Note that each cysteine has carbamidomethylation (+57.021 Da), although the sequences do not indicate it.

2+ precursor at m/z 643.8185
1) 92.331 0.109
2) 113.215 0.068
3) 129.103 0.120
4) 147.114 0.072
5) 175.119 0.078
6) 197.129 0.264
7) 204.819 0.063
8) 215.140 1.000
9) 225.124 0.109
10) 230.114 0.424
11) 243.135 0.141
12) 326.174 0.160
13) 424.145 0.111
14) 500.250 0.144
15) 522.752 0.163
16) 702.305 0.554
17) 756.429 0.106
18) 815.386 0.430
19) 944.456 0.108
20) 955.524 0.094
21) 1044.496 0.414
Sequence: EITQISDHSEK
Chance of being right: 99%
PTMs: none | Formula: C53H87N15O22 | Calculated mass: 1285.6150 Da | Backbone bonds with an ion: 5 of 10 | Protein: Proliferation marker protein Ki-67 (Mki67, E9PVX6) | Position in protein: 2866-2876 | Order not shown by the fragments: E1-I2, T3-Q4, S6-D7, H8-E10
Fragment ions:
ion	m/z
a2+	215.140
y6+	702.305
y7+	815.386
int(TQ)	230.114
y9+	1044.496
y9++	522.752
b3-H2O+	326.174
y4+	500.250
b2+	243.135
y1-H2O+	129.103
b2-H2O+	225.124
y1+	147.114

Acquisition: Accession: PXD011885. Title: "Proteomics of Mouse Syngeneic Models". Sample: Mus musculus. Recorded for this sample: strain: F9; tumor type: teratocarcinoma; extract: membrane-enriched fraction. Protein cleavage by trypsin. Instrument: Q Exactive, HCD.